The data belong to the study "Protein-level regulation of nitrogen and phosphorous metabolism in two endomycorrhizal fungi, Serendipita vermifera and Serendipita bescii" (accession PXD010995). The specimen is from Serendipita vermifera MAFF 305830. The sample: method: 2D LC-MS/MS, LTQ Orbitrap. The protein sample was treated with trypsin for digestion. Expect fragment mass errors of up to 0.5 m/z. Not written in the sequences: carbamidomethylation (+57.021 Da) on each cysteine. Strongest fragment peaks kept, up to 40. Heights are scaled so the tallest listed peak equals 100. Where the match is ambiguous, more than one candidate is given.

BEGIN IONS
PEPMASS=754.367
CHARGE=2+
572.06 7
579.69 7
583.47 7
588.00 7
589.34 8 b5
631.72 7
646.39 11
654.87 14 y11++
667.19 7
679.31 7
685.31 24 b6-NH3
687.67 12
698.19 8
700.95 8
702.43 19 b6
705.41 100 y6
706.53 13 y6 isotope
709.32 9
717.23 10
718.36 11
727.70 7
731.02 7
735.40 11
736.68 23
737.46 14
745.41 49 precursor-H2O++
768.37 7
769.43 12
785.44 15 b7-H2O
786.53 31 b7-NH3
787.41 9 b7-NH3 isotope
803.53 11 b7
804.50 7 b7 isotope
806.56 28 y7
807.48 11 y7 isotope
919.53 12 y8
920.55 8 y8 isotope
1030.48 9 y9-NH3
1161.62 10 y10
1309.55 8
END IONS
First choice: AQFNQLTPENSMK (near certain, 99%)
Modifications: none | Calculated mass: 1506.7137 Da | Bond coverage: 5 of 12 | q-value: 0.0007 | Order not shown by the fragments: A1-Q2, N4-Q5, P8-K13